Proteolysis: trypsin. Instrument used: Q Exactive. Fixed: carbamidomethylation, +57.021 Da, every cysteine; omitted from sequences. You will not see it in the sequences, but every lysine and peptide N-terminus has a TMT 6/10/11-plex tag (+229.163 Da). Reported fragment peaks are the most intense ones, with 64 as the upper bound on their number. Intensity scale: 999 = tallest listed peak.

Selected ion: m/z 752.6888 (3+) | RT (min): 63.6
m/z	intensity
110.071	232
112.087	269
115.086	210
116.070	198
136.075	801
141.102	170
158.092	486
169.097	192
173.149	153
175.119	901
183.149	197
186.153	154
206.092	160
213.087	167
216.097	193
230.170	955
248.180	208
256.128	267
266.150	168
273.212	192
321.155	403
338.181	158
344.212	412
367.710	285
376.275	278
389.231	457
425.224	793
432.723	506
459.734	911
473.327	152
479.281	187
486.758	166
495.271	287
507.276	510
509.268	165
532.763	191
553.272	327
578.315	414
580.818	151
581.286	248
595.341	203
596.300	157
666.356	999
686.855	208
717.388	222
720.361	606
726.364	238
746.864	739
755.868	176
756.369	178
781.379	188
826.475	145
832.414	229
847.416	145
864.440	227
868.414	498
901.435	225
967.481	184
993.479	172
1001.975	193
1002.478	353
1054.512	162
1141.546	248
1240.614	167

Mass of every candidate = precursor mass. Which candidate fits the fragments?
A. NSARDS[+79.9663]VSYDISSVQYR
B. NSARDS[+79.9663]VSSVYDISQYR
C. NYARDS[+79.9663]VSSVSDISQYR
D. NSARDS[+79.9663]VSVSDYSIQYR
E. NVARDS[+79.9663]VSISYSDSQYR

C = NYARDS[+79.9663]VSSVSDISQYR. Totals of matched b and y ions: 4 for A, 6 for B, 15 for C, 4 for D and 4 for E.

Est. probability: 0.99
Peak identities: imm R-NH3 112.087, imm Y 136.075, y1-NH3 158.092, y1 175.119, int SQ 216.097, tag ion 230.170, y2-NH3 321.155, y2 338.181, b1 344.212, b4^2+ 367.710, b5^2+ 425.224, b6-H3PO4^2+ 459.734, a2 479.281, b2 507.276, b7-H3PO4^2+ 509.268, y4 553.272, b3 578.315, b9-H3PO4^2+ 596.300, y5 666.356, b4-NH3 717.388, b12-H3PO4^2+ 746.864, y6 781.379, b5-NH3 832.414, y7 868.414, y8 967.481, y9 1054.512, y10 1141.546, y11 1240.614